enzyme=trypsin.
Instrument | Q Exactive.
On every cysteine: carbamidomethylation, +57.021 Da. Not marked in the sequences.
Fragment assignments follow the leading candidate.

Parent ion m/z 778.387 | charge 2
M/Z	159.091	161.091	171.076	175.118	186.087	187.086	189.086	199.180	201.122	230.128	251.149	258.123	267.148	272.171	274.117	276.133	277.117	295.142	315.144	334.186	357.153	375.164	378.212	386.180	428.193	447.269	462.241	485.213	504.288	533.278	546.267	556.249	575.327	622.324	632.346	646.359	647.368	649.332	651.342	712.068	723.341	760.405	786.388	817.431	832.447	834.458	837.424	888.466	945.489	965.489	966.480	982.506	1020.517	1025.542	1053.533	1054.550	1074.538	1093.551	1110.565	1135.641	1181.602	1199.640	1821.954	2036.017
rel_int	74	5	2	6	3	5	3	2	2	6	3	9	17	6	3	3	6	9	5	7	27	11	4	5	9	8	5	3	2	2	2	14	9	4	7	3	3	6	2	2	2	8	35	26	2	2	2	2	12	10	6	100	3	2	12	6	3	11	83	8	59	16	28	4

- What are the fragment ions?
  immonium W = 159.091; a2 = 161.091; b2-H2O = 171.076; internal GQ = 186.087; b2 = 189.086; internal WA-CO = 230.128; internal HL = 251.149; internal WA = 258.123; internal SW = 274.117; y2-H2O = 276.133; y2-NH3 = 277.117; internal WAG = 315.144; internal PVH = 334.186; b3-H2O = 357.153; b3 = 375.164; internal WAGA = 386.180; b4-H2O = 428.193; internal PVHL = 447.269; b5-H2O = 485.213; internal PVHLG = 504.288; b6-H2O = 556.249; internal PVHLGQ = 632.346; y6 = 649.332; y7 = 786.388; y9-NH3 = 965.489; y9 = 982.506; b10 = 1020.517; y10 = 1053.533; y11-NH3 = 1093.551; y11 = 1110.565; y12 = 1181.602

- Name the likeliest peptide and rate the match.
  1. TSWAGAPVHLGQGQF [99%]